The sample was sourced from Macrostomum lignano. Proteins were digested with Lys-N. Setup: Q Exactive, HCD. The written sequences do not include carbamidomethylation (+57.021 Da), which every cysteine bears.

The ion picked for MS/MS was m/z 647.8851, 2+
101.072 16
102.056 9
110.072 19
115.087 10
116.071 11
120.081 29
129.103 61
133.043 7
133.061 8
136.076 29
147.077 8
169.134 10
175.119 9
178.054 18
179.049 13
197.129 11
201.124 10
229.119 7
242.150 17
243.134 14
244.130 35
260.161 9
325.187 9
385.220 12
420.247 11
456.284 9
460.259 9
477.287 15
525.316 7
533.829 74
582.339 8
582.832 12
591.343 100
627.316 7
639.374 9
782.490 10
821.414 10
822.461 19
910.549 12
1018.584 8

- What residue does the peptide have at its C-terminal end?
  L/I, leucine or isoleucine.

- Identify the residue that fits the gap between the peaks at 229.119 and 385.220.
  Taking the difference yields 156.101, in agreement with arginine (R), residue mass 156.101.

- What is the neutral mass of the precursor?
  M = (m/z − 1.00728) × 2 = 1293.756 Da.

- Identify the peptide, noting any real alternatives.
  IDRQGLRPVQL (prob. 0.99)

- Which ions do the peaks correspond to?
  260.161 y2+, 456.284 y4+, 782.490 y7+, 910.549 y8+, 533.829 y9++, 591.343 y10++, 229.119 b2+, 385.220 b3+, 420.247 b7++, 582.339 b10++, 242.150 y2-H2O+, 243.134 y2-NH3+, 525.316 y9-NH3++, 582.832 y10-NH3++, 822.461 b7-NH3+, 460.259 b8-NH3++, 1018.584 b9-NH3+, 201.124 a2+, 639.374 precursor-NH3++, 169.134 int PV-CO, 197.129 int PV, 325.187 int PVQ, 101.072 immonium Q

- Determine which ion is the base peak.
  The peak at m/z 591.343 is the ion y10++, which here means the last 10 residues (DRQGLRPVQL), charge 2+.